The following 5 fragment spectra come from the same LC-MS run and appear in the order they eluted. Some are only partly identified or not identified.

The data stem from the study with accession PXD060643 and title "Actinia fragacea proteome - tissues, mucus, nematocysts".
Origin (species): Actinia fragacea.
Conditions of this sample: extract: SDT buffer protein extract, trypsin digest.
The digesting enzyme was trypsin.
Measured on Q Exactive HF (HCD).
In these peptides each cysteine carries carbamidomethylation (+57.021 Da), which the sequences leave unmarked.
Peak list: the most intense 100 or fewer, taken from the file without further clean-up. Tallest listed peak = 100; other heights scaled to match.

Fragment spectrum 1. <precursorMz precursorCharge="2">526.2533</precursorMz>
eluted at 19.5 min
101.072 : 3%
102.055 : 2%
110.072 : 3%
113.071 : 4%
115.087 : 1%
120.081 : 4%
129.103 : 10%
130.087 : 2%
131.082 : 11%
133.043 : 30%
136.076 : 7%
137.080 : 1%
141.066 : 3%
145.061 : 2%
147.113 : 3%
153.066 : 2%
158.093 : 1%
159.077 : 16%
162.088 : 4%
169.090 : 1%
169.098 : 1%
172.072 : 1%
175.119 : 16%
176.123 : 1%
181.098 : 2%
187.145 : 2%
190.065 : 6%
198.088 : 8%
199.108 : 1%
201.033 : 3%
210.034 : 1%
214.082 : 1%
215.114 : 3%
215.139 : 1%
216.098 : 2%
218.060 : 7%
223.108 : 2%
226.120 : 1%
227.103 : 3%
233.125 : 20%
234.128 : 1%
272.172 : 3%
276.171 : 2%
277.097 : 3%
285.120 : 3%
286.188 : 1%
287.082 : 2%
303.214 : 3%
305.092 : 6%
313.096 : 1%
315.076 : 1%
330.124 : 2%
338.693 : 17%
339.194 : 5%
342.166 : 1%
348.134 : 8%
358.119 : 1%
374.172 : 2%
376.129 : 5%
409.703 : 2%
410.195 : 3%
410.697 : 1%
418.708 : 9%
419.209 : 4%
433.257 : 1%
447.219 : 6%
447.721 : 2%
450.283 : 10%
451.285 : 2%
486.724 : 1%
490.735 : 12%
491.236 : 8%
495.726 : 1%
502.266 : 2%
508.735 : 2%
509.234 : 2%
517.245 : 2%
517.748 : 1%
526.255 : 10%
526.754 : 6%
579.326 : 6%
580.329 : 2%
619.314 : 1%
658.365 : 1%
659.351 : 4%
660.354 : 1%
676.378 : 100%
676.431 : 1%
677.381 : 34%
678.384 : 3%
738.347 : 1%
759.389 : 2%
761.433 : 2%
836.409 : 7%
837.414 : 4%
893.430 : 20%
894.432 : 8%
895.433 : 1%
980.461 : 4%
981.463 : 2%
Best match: ASGCPEFKR (99%)
Peak assignments: imm E (102.055); imm F (120.081); a2 (131.082); imm C(cam) (133.043); b2-H2O (141.066); int(SG) (145.061); y1-NH3 (158.093); b2 (159.077); y1 (175.119); y1 M+1 (176.123); int(GC-CO) (190.065); b3-H2O (198.088); int(PE-CO) (199.108); b3 (216.098); int(GC) (218.060); int(PE) (227.103); int(FK) (276.171); y2-NH3 (286.188); int(SGC-H2O) (287.082); y2 (303.214); int(SGC) (305.092); y5++ (338.693); y5++ M+1 (339.194); a4 (348.134); b4-H2O (358.119); int(PEF) (374.172); b4 (376.129); y6-H2O++ (409.703); y6-NH3++ (410.195); y6-NH3++ M+1 (410.697); y6++ (418.708); y6++ M+1 (419.209); y3-NH3 (433.257); y7++ (447.219); y7++ M+1 (447.721); y3 (450.283); y3 M+1 (451.285); y8++ (490.735); y8++ M+1 (491.236); int(PEFK) (502.266); precursor-H2O++ (517.245); precursor-H2O++ M+1 (517.748); precursor++ (526.255); precursor++ M+1 (526.754); y4 (579.326); y4 M+1 (580.329); y5-H2O (658.365); y5-NH3 (659.351); y5-NH3 M+1 (660.354); y5 (676.378); y5 M+1 (677.381); y5 M+2 (678.384); y6 (836.409); y6 M+1 (837.414); y7 (893.430); y7 M+1 (894.432); y7 M+2 (895.433); y8 (980.461); y8 M+1 (981.463)

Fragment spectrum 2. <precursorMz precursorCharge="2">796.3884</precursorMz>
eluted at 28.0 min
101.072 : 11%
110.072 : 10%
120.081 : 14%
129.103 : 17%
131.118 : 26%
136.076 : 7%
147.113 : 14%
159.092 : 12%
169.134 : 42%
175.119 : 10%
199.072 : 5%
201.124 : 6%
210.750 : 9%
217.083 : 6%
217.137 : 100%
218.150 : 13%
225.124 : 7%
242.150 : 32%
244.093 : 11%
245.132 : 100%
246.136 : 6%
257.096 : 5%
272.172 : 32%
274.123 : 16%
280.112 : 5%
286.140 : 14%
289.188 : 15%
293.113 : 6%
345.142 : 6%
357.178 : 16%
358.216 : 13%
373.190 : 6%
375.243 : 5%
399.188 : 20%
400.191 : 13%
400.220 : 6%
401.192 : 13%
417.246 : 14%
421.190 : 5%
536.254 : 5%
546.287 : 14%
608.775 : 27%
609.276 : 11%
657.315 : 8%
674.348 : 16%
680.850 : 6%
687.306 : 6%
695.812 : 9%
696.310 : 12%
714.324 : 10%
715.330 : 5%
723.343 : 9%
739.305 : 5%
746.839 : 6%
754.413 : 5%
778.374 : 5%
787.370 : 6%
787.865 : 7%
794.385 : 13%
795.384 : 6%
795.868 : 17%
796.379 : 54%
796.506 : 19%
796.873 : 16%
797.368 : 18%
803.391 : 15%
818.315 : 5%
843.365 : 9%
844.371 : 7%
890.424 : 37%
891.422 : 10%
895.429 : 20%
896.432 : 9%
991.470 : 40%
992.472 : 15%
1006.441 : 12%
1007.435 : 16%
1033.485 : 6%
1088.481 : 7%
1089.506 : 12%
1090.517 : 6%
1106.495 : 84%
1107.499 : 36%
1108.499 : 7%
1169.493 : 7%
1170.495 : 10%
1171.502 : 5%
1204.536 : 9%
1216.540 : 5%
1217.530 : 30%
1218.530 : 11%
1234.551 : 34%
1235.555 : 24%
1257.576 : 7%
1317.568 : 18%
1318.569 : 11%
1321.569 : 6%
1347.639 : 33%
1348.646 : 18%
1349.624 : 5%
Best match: unknown

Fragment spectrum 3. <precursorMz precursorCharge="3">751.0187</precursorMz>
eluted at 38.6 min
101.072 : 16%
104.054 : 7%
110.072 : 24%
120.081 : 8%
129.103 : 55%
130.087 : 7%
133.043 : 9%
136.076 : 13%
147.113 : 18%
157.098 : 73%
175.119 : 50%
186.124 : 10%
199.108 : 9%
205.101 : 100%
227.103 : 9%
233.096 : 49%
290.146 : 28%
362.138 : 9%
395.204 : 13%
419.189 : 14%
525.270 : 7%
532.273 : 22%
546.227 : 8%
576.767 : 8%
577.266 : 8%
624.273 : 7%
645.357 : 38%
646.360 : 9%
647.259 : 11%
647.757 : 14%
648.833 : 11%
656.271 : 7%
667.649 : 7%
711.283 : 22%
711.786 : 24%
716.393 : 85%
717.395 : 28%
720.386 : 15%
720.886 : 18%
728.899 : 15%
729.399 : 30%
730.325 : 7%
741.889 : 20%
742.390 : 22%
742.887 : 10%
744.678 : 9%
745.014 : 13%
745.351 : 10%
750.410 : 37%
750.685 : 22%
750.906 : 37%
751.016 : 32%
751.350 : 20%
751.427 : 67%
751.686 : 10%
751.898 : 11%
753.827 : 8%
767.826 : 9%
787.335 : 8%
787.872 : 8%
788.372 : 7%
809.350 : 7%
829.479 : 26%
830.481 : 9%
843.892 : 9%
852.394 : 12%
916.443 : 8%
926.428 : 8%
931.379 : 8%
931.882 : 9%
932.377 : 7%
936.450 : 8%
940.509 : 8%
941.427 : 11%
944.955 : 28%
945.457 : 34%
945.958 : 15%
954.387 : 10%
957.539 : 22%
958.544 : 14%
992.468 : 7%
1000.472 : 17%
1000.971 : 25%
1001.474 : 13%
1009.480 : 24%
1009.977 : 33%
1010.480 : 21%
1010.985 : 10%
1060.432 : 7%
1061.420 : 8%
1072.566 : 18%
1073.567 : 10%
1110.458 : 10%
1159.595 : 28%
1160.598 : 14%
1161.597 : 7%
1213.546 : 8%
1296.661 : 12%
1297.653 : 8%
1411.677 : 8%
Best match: TMEGKEYDHSDQIALLEDR picked at isotope +1 (99%)
Peak assignments: imm Q (101.072); imm M (104.054); imm H (110.072); imm Y (136.076); y1 (175.119); int(GK) (186.124); a2 (205.101); b2 (233.096); y2 (290.146); b3 (362.138); y3 (419.189); y4 (532.273); b9++ (546.227); y5 (645.357); y5 M+1 (646.360); b11++ (647.259); b11++ M+1 (647.757); y11++ (648.833); b12++ (711.283); b12++ M+1 (711.786); y6 (716.393); y6 M+1 (717.395); precursor-H2O+++ (744.678); precursor-H2O+++ M+1 (745.014); precursor-H2O+++ M+2 (745.351); precursor+++ (750.685); precursor+++ M+1 (751.016); precursor+++ M+2 (751.350); precursor+++ M+3 (751.686); b13++ (767.826); y13++ (787.872); y13++ M+1 (788.372); y7 (829.479); y7 M+1 (830.481); y14-NH3++ (843.892); y14++ (852.394); y16-NH3++ (936.450); y8-NH3 (940.509); y16++ (944.955); y16++ M+1 (945.457); y16++ M+2 (945.958); b8 (954.387); y8 (957.539); y8 M+1 (958.544); y17-H2O++ (1000.472); y17-NH3++ (1000.971); y17-NH3++ M+1 (1001.474); y17++ (1009.480); y17++ M+1 (1009.977); y17++ M+2 (1010.480); y17++ M+3 (1010.985); y9 (1072.566); y9 M+1 (1073.567); y10 (1159.595); y10 M+1 (1160.598); y10 M+2 (1161.597); y11 (1296.661); y11 M+1 (1297.653); y12 (1411.677)

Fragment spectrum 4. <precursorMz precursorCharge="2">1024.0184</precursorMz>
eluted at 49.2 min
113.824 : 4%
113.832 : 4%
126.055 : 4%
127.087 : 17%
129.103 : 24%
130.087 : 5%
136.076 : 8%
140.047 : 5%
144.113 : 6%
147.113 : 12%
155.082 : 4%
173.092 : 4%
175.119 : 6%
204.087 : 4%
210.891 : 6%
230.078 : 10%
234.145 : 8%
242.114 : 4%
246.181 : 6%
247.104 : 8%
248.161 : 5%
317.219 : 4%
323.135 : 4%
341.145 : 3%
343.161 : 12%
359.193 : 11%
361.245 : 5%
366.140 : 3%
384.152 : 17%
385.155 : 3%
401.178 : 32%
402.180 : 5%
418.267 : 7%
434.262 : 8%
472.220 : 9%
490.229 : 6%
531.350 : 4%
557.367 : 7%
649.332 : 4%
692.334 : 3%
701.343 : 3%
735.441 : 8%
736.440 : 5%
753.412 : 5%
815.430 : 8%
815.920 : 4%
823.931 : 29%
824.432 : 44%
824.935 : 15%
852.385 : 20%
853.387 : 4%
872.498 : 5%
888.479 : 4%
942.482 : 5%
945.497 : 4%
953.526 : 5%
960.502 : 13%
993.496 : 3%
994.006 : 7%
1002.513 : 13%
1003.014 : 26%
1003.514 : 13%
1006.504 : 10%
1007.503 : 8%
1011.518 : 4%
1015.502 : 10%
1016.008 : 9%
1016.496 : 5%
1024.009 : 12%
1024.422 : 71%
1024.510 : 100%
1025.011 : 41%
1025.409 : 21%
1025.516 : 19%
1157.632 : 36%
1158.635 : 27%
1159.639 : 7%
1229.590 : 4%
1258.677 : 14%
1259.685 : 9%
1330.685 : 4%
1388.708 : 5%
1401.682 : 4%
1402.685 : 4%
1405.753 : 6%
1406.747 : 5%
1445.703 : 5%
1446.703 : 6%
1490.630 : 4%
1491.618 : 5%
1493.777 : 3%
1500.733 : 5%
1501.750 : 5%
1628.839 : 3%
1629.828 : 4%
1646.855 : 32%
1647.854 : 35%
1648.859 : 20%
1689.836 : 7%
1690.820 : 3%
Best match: IDNMKN[+0.9840]YDVTVGYVTVSK (65%); alternatively IDNMKNYDVTVGYVTVSK picked at isotope +1 (25%)
Peak assignments, assuming the first: y1-H2O (129.103); y1-NH3 (130.087); imm Y (136.076); y1 (147.113); y2 (234.145); b3 (343.161); y4 (434.262); y7 (753.412); y9 (953.526); precursor-NH3++ (1015.502); precursor-NH3++ M+1 (1016.008); precursor++ (1024.009); y12 (1330.685); y13 (1445.703); y13 M+1 (1446.703)

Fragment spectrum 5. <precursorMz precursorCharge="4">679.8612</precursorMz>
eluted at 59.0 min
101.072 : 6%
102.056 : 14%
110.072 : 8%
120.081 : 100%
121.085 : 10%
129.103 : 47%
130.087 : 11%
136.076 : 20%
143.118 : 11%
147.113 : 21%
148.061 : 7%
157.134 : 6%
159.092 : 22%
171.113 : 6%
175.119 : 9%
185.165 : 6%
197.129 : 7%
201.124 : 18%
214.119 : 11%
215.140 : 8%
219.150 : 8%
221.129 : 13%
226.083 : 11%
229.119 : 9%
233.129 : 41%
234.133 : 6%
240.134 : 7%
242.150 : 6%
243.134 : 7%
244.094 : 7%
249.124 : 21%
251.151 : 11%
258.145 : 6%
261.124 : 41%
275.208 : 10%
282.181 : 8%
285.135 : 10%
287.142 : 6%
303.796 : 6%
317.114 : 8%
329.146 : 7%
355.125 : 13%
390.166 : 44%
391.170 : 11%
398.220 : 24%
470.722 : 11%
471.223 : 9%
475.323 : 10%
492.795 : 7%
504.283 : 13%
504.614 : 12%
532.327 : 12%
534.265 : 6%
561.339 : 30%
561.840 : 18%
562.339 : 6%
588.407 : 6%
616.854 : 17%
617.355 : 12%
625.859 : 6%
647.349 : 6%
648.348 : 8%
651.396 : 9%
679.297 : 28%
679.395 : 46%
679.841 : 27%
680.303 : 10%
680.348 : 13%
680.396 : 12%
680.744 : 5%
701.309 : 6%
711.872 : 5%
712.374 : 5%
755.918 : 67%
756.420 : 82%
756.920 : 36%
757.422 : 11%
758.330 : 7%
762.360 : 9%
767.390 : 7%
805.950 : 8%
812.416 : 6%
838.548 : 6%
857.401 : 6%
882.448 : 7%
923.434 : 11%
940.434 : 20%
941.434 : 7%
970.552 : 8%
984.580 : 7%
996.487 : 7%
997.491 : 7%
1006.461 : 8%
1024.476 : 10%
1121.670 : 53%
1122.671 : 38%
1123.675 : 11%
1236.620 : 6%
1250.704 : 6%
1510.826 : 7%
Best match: VNDDGSLGVTFVPYEPGEHLISIKK picked at isotope +2 (99%)
Peak assignments: imm E (102.056); imm H (110.072); imm F (120.081); imm F M+1 (121.085); y1-H2O (129.103); y1-NH3 (130.087); imm Y (136.076); y1 (147.113); b2 (214.119); int(GSL-H2O) (240.134); int(GSL) (258.145); y2 (275.208); b3 (329.146); int(PYE) (390.166); int(PYE) M+1 (391.170); y4 (475.323); y13+++ (504.283); y13+++ M+1 (504.614); int(PGEHL) (534.265); y10++ (561.339); y10++ M+1 (561.840); y10++ M+2 (562.339); y5 (588.407); y11-H2O++ (616.854); y11-H2O++ M+1 (617.355); y11++ (625.859); int(PGEHLI) (647.349); int(PGEHLI) M+1 (648.348); b7 (701.309); y13++ (755.918); y13++ M+1 (756.420); y13++ M+2 (756.920); y13++ M+3 (757.422); b8 (758.330); y7 (838.548); b9 (857.401); b10-H2O (940.434); b10-H2O M+1 (941.434); y10 (1121.670); y10 M+1 (1122.671); y10 M+2 (1123.675); y11 (1250.704); y13 (1510.826)